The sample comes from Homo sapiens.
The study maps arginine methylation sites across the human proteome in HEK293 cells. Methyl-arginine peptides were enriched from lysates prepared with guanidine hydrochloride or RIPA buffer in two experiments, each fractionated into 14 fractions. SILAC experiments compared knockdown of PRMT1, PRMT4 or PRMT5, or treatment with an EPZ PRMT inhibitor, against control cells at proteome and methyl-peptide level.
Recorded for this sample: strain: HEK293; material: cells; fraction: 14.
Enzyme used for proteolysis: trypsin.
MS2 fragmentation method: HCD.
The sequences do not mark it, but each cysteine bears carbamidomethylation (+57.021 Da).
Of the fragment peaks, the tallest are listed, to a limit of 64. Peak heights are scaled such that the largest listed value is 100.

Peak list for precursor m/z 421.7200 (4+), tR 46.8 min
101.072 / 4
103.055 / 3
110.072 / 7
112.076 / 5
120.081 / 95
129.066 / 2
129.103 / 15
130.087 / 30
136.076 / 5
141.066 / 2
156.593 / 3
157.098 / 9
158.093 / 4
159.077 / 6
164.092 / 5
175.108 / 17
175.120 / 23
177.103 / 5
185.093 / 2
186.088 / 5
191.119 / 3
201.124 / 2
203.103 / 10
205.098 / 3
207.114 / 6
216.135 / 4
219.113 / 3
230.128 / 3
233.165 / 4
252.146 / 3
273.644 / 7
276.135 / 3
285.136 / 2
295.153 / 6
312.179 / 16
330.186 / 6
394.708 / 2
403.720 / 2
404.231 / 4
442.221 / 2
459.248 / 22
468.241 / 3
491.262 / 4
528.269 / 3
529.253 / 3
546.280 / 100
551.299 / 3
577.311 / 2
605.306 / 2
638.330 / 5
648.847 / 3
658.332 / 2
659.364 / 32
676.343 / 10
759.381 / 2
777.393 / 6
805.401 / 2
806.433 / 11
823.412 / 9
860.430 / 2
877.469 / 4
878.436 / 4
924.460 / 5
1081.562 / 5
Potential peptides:
* TTGQSKGFAFISFHR: 0.90
Modifications: none; Chemical formula: C77H114N22O21; Precursor mass error: -1.2 ppm; Bonds covered: 10 of 14; Protein match: Eukaryotic translation initiation factor 3 subunit G (EIF3G, O75821); Order not shown by the fragments: G3-Q4, S5-K6, G7-F8
Labelled peaks:
- imm. Q, 101.072
- imm. H, 110.072
- imm. F, 120.081
- internal-TG-H2O, 141.066
- y2++, 156.593
- y1-NH3+, 158.093
- internal-TG, 159.077
- a2+, 175.108
- y1+, 175.120
- internal-GF-CO, 177.103
- b2-H2O+, 185.093
- internal-GQ, 186.088
- internal-FA-CO, 191.119
- internal-IS, 201.124
- b2+, 203.103
- internal-GF, 205.098
- internal-SK, 216.135
- internal-FA, 219.113
- y3++, 230.128
- y4++, 273.644
- internal-GFA, 276.135
- internal-FH, 285.136
- y2-NH3+, 295.153
- y2+, 312.179
- y5++, 330.186
- y6++, 403.720
- internal-KGFA, 404.231
- y3-NH3+, 442.221
- y3+, 459.248
- y4-H2O+, 528.269
- y4-NH3+, 529.253
- y4+, 546.280
- y11++, 648.847
- y5+, 659.364
- y6+, 806.433
- b9-H2O+, 860.430
- y7+, 877.469
- b9+, 878.436
- y9+, 1081.562